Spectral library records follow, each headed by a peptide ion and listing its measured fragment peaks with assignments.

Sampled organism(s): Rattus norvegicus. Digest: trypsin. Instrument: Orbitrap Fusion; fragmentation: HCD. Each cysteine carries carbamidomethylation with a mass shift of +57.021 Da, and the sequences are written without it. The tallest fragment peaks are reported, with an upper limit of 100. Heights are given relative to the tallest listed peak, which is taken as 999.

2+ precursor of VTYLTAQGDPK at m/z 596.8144
127.0864 40
128.1068 198
129.1019 80 y1-H2O
136.0757 782 Imm-Y
147.1131 43 y1
155.0813 89
155.1176 39
169.0607 52
171.0766 84
173.1283 439 a2
183.1127 138 b2-H2O
186.0867 107 int. QG
201.1236 395 b2
226.1546 99 y2-H2O
228.4344 35
237.1230 200 int. TY-CO
242.1124 76
244.1657 900 y2
249.1602 244 int. YL-CO
265.1183 112 int. TY
268.1291 86
277.1539 106 int. YL
285.1549 59
301.1139 58 int. QGD
311.1707 44
325.1507 45
339.1659 89
340.1692 112
342.1768 77
343.1784 82
346.1755 447 b3-H2O
360.1940 36 int. TYL-H2O
364.1861 128 b3
371.1759 42
372.1516 55 int. AQGD
378.2005 82 int. TYL
383.1768 37
396.1859 67
397.1893 116
413.2169 51
414.2227 129
416.2125 79 y4
423.2057 43
430.2303 102
431.2280 44
433.2390 55
433.7426 106
440.2313 98
449.2748 36 a4
467.2257 43
468.2281 186
471.2339 38
473.1981 194
477.2675 36 b4
481.2248 75
497.2551 36
499.2307 118
507.2380 84
511.2678 41
518.2642 52
518.7717 148
524.2484 44
525.2499 207
532.2691 36
538.2666 65 y10-H2O++
539.2643 86
544.2775 209 y5
547.2775 222 y10++
547.7727 369
550.2753 43
551.2623 87
568.2908 312
578.2751 551
586.2819 140
588.3059 43 p-NH3++
615.3110 300 y6
634.3226 59
716.1928 37
716.3561 999 y7
731.3383 80
749.3535 216
751.3798 92
769.4186 37
781.3577 72
811.4249 37 y8-H2O
829.4402 560 y8
841.4540 92
850.4022 72
851.4271 65
852.4208 75
853.4493 47
923.4650 39
937.4478 78
979.4736 47
980.4822 79
992.5035 653 y9
1008.4785 58
1092.5308 55
1093.5422 327 y10
1094.5424 361 y10 iso1
Match probability: 0.99

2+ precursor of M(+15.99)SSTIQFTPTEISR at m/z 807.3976
120.0805 71 Imm-F
129.1022 276
155.1178 67
171.0772 85 b2-CH4SO
173.9185 76
175.1181 113 y1
207.0805 76 a2
228.4477 93
235.0745 304 b2
387.1345 107
405.1422 299 b4-H2O
423.1499 90 b4
430.2278 90 int. STIQ
449.2302 80
476.7367 73
493.2303 85
508.2488 75
518.2292 180 b5-H2O
529.2344 77
563.2795 146
579.2630 85
643.2883 78
644.2780 93
657.3265 90
661.2962 79
670.3550 113
674.3206 69
679.3105 69
694.8603 346
702.3774 644 y6
723.3754 190
779.3603 69
789.3879 246
790.3843 284
797.8727 121
798.3664 248
798.8859 136 p-NH3++
803.4163 478 y7
804.4328 134
944.4822 82
950.4925 645 y8
989.4481 70
1060.5370 98 y9-H2O
1061.5220 127 y9-NH3
1078.5493 999 y9
1102.5985 82
1121.5895 102
1191.6294 236 y10
1242.5168 164
1243.4974 289
1291.6559 127
1292.6754 284 y11
1379.6962 133 y12
Match probability: 0.99

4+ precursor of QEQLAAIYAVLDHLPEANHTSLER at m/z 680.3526
110.0709 136 Imm-H
120.0810 155
126.1278 66
129.1022 123
130.0861 59
136.0759 196 Imm-Y
147.1127 239
157.1333 89
169.1335 96
175.1190 77 y1
183.1490 140
185.1279 55
211.1443 327
212.1034 104
217.1362 78
230.1131 88 a2
240.0977 72 b2-H2O
241.0799 97 b2-NH3
256.1656 133 int. LAA
258.1077 201 b2
294.1812 381
325.1871 211
349.1963 143
366.1776 88 int. LDH
369.1401 487 b3-NH3
371.1931 60 int. EQL
386.1685 60 b3
407.2656 143
412.2201 169
477.7480 297
482.2255 126 b4-NH3
495.2536 137
504.2733 104 y4
513.2689 114
534.2884 73
536.3045 83
553.2648 84 b5-NH3
566.2927 137
577.2844 164 y10++
577.6276 52 y15+++
577.9697 66
584.3034 320
601.3107 75 y16+++
605.3245 136 y5
615.3271 61
615.8241 65
623.3168 77 b6-H2O
624.3342 999
633.8265 59 y11++
651.8220 77
652.3466 57
655.6656 200 y17+++
656.0791 78
656.3274 253
656.5701 70
662.8630 67
664.3663 131
671.6040 128
671.8607 403
672.0930 117
672.3629 504
675.8535 309 p-H2O++++
676.0996 445 p-NH3++++
676.3463 273 p-NH3++++ iso1
676.5916 121 p-NH3++++ iso2
693.3586 138 y18+++
694.0229 70
697.3866 342
702.3518 144 y12++
717.0422 164 y19+++
717.3729 258 y19+++ iso1
736.3952 89 b7-H2O
740.7159 187 y20+++
741.7285 59
752.8606 136
753.3617 260
754.3932 59
759.8742 122 y13++
777.4537 157
778.4316 57
806.8903 88
812.4324 61
815.4255 64
816.4136 212 y14++
825.4438 168
848.4898 222
857.4399 62 y15-NH3++
865.9446 184 y15++
896.9337 64
901.4621 245 y16++
949.5338 226
954.4852 435
982.9952 389 y17++
1036.5671 207
1067.5742 160
1075.0580 61 y19++
1110.5680 76 y20++
1150.6102 422
1153.5593 405 y10
1207.6205 74
Match probability: 0.99

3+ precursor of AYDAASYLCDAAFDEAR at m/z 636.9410
110.0716 73
120.0807 494 Imm-F
120.5602 50
129.1021 211
130.0864 96
131.0816 67
133.0429 273 Imm-C(cam)
136.0755 955 Imm-Y
138.8989 56
143.1176 110
147.1129 170
159.0764 125
159.0912 63
175.1181 67 y1
185.0567 57
187.0717 73
201.1235 146
207.1129 242 a2
228.0998 57
235.1100 87 b2
246.1079 98
246.1568 102 y2
251.1024 80
258.1086 93 int. DAA
276.0634 103
278.1500 75
285.1192 140
294.1503 92
303.1302 116
310.2092 76
347.0991 90 int. CDA
350.1345 116 b3
375.1982 104 y3
388.2207 136
406.2061 320
425.7355 67
434.7421 124
490.2246 215 y4
510.0788 63
521.2367 189
553.3392 80
566.2573 59
582.6527 71
600.2458 75
604.2623 81
633.3394 84
635.2705 452
643.8469 79
666.4127 83
675.8638 67
676.3526 130
679.3726 119
679.8741 122
690.3535 219
708.3297 373 y6
711.3723 303
714.8868 409
746.8889 520
747.3905 678
765.3133 143
777.3917 331
779.3726 186 y7
781.4447 132
782.3392 999
783.3552 75
799.9464 106
803.4229 113
805.7952 68
831.9370 183
850.4743 161
868.4782 262
881.4088 269
890.4846 108
894.3998 317 y8
1031.5427 303
1054.4224 212 y9
1077.9658 76
1130.6158 99
1695.7727 89
Match probability: 0.99